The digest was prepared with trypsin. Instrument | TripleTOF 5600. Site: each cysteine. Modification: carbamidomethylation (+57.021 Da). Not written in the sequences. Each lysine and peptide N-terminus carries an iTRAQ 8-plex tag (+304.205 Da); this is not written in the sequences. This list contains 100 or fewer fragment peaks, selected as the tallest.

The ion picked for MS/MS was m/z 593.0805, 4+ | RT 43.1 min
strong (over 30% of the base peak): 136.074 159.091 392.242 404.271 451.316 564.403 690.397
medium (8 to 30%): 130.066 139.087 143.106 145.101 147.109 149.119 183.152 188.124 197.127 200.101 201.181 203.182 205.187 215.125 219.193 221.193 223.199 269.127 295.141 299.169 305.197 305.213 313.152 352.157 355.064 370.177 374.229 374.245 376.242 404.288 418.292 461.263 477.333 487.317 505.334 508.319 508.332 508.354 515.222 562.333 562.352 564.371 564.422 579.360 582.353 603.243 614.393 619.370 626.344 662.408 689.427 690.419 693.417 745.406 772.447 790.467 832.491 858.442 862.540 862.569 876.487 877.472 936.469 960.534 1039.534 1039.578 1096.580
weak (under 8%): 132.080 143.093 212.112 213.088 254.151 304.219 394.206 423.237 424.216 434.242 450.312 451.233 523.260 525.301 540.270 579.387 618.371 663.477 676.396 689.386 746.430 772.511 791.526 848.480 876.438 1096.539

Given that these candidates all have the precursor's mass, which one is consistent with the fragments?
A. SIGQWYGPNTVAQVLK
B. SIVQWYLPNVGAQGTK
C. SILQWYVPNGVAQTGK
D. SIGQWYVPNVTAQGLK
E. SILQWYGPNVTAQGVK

A
Matched b and y ions stand at 12 for A, 4 for B, 6 for C, 8 for D and 4 for E.

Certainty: probable, 90%
Explained peaks: {"y1+": 451.32, "imm. W": 159.09, "imm. Y": 136.07, "y2+": 564.40, "b1+": 392.24, "b4+": 690.42, "b3+": 562.35, "tag ion": 305.21, "b2+": 505.33, "b5+": 876.49, "b7+": 1096.58, "PNT internal": 313.15, "PNT-H2O internal": 295.14, "b6+": 1039.53, "GPN internal": 269.13, "b2-H2O+": 487.32, "a2+": 477.33, "y5+": 862.57, "IGQ internal": 299.17, "y3+": 663.48, "y4+": 791.53}